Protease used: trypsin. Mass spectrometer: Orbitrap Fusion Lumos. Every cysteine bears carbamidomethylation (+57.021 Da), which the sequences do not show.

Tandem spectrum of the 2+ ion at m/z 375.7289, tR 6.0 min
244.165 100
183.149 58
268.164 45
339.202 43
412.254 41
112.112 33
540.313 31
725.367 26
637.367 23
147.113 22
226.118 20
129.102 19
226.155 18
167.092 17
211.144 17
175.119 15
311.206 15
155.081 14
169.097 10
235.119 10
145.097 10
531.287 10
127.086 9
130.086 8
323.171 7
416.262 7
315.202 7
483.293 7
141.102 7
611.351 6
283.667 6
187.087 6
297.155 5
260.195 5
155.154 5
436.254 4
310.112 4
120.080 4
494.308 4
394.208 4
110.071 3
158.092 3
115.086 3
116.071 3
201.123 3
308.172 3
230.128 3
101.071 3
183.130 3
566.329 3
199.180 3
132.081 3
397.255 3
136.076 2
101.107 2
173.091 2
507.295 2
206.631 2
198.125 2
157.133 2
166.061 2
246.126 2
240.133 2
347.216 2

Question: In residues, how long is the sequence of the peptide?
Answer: 8 residues in total.

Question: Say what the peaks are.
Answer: 244.165 y2, 339.202 internal-GPAL, 147.113 y1, 226.118 b3, 129.102 y1-H2O, 226.155 y2-H2O, 169.097 b2, 130.086 y1-NH3, 323.171 b4, 141.102 a2, 436.254 internal-PGPAL, 394.208 b5, 101.107 immonium K, 507.295 b6, 198.125 a3

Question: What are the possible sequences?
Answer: APGPALPK
Confidence in the match: strong
Competing matches: n/a

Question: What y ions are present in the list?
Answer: y1 and y2.

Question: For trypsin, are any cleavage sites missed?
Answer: None.

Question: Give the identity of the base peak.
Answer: You are looking at y2 at m/z 244.165, which corresponds to the last 2 residues (PK), charge 1+.